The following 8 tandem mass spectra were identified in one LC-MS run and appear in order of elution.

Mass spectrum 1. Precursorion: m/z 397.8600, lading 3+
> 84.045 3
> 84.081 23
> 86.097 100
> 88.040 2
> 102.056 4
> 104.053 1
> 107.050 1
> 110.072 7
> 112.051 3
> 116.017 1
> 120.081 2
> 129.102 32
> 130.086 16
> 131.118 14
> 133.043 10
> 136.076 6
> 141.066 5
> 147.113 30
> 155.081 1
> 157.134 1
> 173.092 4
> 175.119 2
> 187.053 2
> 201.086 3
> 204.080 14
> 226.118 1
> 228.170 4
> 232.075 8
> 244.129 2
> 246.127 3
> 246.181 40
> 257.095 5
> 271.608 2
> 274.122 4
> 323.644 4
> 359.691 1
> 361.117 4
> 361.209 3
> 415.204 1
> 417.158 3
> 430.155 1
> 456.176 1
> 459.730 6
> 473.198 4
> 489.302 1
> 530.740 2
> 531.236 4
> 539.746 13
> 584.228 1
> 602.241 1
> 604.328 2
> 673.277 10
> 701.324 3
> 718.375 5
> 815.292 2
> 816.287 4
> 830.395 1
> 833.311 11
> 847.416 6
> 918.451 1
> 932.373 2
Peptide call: IC(cam)AENDKDVK
Match confidence: 0.99
Marked peaks: imm. L/I at 86.097, y2 at 246.181, y1-H2O at 129.102, y1 at 147.113, imm. K-NH3 at 84.081, y1-NH3 at 130.086, internal C(cam)A-CO at 204.080, y9²⁺ at 539.746, imm. C(cam) at 133.043, internal C(cam)A at 232.075, y7 at 847.416, y8²⁺ at 459.730, y6 at 718.375, imm. E at 102.056, b2 at 274.122, internal AE-CO at 173.092, internal NDKD at 473.198, y2-H2O at 228.170, y9-NH3²⁺ at 531.236, internal C(cam)AE at 361.117, a2 at 246.127, y3 at 361.209, internal AE at 201.086, imm. E-H2O at 84.045, y5 at 604.328, imm. D at 88.040, y9-H2O²⁺ at 530.740, internal DK at 244.129, y8 at 918.451, y4 at 489.302, y7-H2O²⁺ at 415.204, y7-NH3 at 830.395, internal AEND at 430.155, y6²⁺ at 359.691

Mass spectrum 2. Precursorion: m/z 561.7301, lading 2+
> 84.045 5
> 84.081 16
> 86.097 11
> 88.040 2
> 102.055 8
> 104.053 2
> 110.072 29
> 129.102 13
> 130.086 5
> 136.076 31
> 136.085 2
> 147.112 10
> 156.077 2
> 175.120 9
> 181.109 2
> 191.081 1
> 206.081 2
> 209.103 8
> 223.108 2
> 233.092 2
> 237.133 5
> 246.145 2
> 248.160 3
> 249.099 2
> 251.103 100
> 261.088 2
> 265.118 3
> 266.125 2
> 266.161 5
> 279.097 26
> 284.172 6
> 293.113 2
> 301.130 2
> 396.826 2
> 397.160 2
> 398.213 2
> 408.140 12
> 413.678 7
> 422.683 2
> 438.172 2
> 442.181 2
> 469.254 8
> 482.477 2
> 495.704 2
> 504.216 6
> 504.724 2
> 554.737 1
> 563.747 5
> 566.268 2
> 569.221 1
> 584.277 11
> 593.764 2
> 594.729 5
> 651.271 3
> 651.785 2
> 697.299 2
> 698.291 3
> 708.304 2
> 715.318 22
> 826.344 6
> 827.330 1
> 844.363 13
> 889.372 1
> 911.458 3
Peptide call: DYEMN(deam)ANHK
Match confidence: 0.98
Marked peaks: a2 at 251.103, imm. Y at 136.076, imm. H at 110.072, b2 at 279.097, y6 at 715.318, imm. K-NH3 at 84.081, y7 at 844.363, y1-H2O at 129.102, b3 at 408.140, y5 at 584.277, y1 at 147.112, y4 at 469.254, imm. E at 102.055, y7-H2O²⁺ at 413.678, y8²⁺ at 504.216, y7-H2O at 826.344, y2 at 284.172, y2-H2O at 266.161, imm. E-H2O at 84.045, y1-NH3 at 130.086, y6-NH3 at 698.291, internal YE-CO at 265.118, y3 at 398.213, internal N(deam)ANH at 438.172, a1 at 88.040, internal YE at 293.113, y7²⁺ at 422.683, y8-NH3²⁺ at 495.704, imm. M at 104.053, b2-H2O at 261.088, y7-NH3 at 827.330

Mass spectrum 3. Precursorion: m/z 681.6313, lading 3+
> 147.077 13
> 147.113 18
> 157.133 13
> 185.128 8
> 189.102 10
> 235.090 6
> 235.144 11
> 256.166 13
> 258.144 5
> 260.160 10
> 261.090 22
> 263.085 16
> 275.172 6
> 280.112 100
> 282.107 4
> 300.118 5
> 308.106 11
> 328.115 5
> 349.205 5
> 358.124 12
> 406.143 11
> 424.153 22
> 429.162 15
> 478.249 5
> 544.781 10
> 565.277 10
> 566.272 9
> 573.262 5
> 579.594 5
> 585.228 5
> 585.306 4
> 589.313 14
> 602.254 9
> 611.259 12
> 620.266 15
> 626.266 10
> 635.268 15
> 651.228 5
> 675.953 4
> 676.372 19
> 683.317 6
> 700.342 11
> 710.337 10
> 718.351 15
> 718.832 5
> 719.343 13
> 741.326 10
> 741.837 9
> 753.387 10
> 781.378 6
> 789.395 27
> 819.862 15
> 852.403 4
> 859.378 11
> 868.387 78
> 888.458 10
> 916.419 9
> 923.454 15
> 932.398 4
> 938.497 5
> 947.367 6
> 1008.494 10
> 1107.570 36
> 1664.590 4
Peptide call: C(cam)FPSDETC(cam)EKPVDETTK
Match confidence: 0.90
Marked peaks: a2 at 280.112, y15²⁺ at 868.387, y7 at 789.395, y1 at 147.113, internal PSDE at 429.162, y14²⁺ at 819.862, y15-H2O²⁺ at 859.378, b2 at 308.106, y4 at 478.249, y3 at 349.205, internal PSD at 300.118, y12²⁺ at 718.832, internal PSD-H2O at 282.107, prec-NH3³⁺ at 675.953

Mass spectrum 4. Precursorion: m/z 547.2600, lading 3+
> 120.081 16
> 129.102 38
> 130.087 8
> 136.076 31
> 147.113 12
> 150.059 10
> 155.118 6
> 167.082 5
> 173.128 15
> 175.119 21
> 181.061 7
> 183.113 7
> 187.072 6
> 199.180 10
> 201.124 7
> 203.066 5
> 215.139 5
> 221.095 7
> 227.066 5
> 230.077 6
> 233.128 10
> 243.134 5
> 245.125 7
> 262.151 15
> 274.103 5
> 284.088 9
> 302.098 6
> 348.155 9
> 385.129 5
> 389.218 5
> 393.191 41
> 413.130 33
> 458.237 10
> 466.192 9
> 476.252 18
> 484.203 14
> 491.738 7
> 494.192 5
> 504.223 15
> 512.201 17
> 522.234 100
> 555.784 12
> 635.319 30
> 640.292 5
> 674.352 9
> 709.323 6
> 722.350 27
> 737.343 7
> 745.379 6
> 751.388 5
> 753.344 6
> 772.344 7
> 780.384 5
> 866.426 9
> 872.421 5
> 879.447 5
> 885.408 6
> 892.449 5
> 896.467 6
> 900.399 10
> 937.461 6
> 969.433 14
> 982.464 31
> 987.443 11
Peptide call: EN(deam)GEVKPYSIEMSR
Match confidence: 0.99
Marked peaks: y4 at 522.234, y3 at 393.191, b4-H2O at 413.130, imm. Y at 136.076, y8 at 982.464, y5 at 635.319, y6 at 722.350, y1 at 175.119, internal KPYS at 476.252, b5-H2O at 512.201, internal SI-CO at 173.128, y4-H2O at 504.223, y2 at 262.151, y9²⁺ at 555.784, b9-H2O at 987.443, b3-H2O at 284.088, internal PYS at 348.155, internal SI at 201.124, y2-NH3 at 245.125, y8²⁺ at 491.738, b7-H2O at 737.343, internal SI-H2O at 183.113, y7 at 885.408, internal GE at 187.072, b3 at 302.098, a3 at 274.103, internal IE at 243.134, b6-H2O at 640.292, b2-H2O at 227.066, internal IE-CO at 215.139, internal KPY at 389.218

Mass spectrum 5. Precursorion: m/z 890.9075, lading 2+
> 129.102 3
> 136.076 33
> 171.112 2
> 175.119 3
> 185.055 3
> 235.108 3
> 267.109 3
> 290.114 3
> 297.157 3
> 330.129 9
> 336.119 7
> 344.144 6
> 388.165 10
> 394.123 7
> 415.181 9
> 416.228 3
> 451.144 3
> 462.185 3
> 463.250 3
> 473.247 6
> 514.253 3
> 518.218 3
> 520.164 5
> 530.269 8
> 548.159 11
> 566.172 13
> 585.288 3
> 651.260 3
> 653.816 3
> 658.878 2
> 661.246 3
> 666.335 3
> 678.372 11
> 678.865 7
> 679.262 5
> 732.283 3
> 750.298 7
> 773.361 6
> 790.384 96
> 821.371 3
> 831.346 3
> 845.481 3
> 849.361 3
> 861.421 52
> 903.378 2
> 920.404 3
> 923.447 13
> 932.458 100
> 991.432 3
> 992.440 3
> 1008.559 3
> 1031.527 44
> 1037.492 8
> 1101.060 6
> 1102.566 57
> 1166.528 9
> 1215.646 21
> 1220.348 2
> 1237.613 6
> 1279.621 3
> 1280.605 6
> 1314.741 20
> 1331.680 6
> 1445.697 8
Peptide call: DGYN(deam)DIAVAAPYGGPSGR
Match confidence: 0.99
Marked peaks: y10 at 932.458, y8 at 790.384, y12 at 1102.566, y9 at 861.421, y11 at 1031.527, imm. Y at 136.076, y13 at 1215.646, b5 at 566.172, b5-H2O at 548.159, internal N(deam)DIA at 415.181, y15 at 1445.697, y6 at 530.269, b7 at 750.298, internal YN(deam)D at 394.123, b3 at 336.119, y5 at 473.247, y8-NH3 at 773.361, internal N(deam)DI at 344.144, b6 at 679.262, b9 at 920.404, y4 at 416.228, b4 at 451.144, y1 at 175.119, b8 at 849.361, b7-H2O at 732.283, b8-H2O at 831.346, a6 at 651.260, b6-H2O at 661.246, b10 isotope at 992.440, a8 at 821.371, b10 at 991.432, internal AV at 171.112, b9-NH3 at 903.378
Apparently also in the isolation window: INC(cam)LIENPTFDSQTK, charge 2, m/z 890.43; its peaks: b3 at 388.165, y4 at 463.250, y8 at 923.447, y9 at 1037.492, y10 at 1166.528, y11 at 1279.621

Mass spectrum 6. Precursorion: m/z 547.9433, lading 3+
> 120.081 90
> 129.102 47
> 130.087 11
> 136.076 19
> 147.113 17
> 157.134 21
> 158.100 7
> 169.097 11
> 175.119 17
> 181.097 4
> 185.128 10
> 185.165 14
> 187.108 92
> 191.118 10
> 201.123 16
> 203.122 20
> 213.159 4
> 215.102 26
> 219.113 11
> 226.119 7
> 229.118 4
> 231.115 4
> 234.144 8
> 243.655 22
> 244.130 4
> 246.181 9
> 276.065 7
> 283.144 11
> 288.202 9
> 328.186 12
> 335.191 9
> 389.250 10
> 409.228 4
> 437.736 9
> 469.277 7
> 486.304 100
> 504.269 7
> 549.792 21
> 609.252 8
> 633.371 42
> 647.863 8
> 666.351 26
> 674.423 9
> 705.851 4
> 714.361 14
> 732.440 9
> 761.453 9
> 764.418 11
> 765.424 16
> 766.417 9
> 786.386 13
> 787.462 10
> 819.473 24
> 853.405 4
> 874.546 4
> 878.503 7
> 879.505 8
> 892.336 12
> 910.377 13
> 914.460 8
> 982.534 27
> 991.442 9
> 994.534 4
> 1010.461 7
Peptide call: DVDSDKYSVFPTLR
Match confidence: 0.99
Marked peaks: y4 at 486.304, a2 at 187.108, imm. F at 120.081, y5 at 633.371, y8 at 982.534, b2 at 215.102, y7 at 819.473, y4²⁺ at 243.655, imm. Y at 136.076, y1 at 175.119, y12²⁺ at 714.361, b8 at 910.377, y3 at 389.250, b9-H2O at 991.442, y2 at 288.202, y6 at 732.440, y4-NH3 at 469.277, y12-NH3²⁺ at 705.851, internal DK at 244.130

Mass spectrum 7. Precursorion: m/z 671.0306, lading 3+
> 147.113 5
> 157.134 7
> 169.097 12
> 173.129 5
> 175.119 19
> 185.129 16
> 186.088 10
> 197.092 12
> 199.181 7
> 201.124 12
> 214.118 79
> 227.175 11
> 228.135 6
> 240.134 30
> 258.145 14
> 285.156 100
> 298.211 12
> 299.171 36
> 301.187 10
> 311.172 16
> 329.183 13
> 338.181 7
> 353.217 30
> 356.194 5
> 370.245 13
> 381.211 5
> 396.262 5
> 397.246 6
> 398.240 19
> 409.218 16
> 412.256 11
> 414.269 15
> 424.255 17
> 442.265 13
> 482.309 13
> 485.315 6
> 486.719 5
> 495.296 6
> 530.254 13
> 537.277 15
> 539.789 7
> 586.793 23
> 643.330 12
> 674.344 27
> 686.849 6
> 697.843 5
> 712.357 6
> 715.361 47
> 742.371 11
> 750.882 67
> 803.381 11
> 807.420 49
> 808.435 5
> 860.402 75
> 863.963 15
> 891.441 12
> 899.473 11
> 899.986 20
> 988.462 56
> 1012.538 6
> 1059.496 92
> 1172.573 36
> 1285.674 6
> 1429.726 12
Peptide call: VNALLAGSLLAQGEHQAYR
Match confidence: 0.99
Marked peaks: b3 at 285.156, y9 at 1059.496, b2 at 214.118, y7 at 860.402, y14²⁺ at 750.882, y8 at 988.462, y15²⁺ at 807.420, y13²⁺ at 715.361, y10 at 1172.573, internal NAL at 299.171, internal GSL-H2O at 240.134, y5 at 674.344, y10²⁺ at 586.793, y1 at 175.119, b4 at 398.240, internal AL at 185.129, y3 at 409.218, y4 at 537.277, y16²⁺ at 863.963, internal GSL at 258.145, internal LAGS at 329.183, a4 at 370.245, y9²⁺ at 530.254, y13 at 1429.726, b2-NH3 at 197.092, internal SL at 201.124, internal ALL at 298.211, y11²⁺ at 643.330, y6 at 803.381, y14-NH3²⁺ at 742.371, internal LL at 227.175, y17²⁺ at 899.473, internal NALL at 412.256, internal NA at 186.088, internal AL-CO at 157.134, internal LL-CO at 199.181, y2 at 338.181, y12²⁺ at 686.849, y11 at 1285.674, internal SL-CO at 173.129, b4-NH3 at 381.211

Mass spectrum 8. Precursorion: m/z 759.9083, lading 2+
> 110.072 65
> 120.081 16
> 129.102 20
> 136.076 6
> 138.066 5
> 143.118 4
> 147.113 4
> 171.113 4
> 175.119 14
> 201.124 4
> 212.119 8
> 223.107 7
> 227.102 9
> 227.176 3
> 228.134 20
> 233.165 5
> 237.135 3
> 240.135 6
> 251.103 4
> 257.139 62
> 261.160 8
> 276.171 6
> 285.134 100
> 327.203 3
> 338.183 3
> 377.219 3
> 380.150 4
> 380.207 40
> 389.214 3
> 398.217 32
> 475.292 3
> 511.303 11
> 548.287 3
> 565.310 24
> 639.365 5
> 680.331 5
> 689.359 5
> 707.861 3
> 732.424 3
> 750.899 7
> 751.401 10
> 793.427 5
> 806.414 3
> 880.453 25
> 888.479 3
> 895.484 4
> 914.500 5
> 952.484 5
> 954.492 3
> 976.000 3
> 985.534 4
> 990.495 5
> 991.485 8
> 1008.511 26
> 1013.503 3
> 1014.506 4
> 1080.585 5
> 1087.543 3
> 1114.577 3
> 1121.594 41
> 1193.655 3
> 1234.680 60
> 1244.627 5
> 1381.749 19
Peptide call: HFIIQSLDNLYR
Match confidence: 0.99
Marked peaks: b2 at 285.134, imm. H at 110.072, a2 at 257.139, y10 at 1234.680, y9 at 1121.594, b3-H2O at 380.207, b3 at 398.217, y8 at 1008.511, y7 at 880.453, y4 at 565.310, internal NL at 228.134, y11 at 1381.749, imm. F at 120.081, y1 at 175.119, b4 at 511.303, prec-NH3²⁺ at 751.401, internal FI at 261.160, y8-NH3 at 991.485, prec-H2O²⁺ at 750.899, imm. Y at 136.076, y6 at 793.427, y5 at 680.331, internal FI-CO at 233.165, b5 at 639.365, y8-H2O at 990.495, internal SL at 201.124, y2 at 338.183, y4-NH3 at 548.287, internal II at 227.176

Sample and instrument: The sample comes from Homo sapiens. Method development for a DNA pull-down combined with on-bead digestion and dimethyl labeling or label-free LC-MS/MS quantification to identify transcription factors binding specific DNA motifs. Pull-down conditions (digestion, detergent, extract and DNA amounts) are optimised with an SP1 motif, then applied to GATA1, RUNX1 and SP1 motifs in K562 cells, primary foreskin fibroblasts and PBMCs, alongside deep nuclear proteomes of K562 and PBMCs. The sample: material: peripheral blood mononuclear cell nuclear extract; treatment: none (nuclear proteome); extract: nuclear extract, FASP digest; method: label-free, SAX fractionation; fraction: SAX pH 8. The protein sample was treated with trypsin for digestion. Precursor fragmentation: HCD.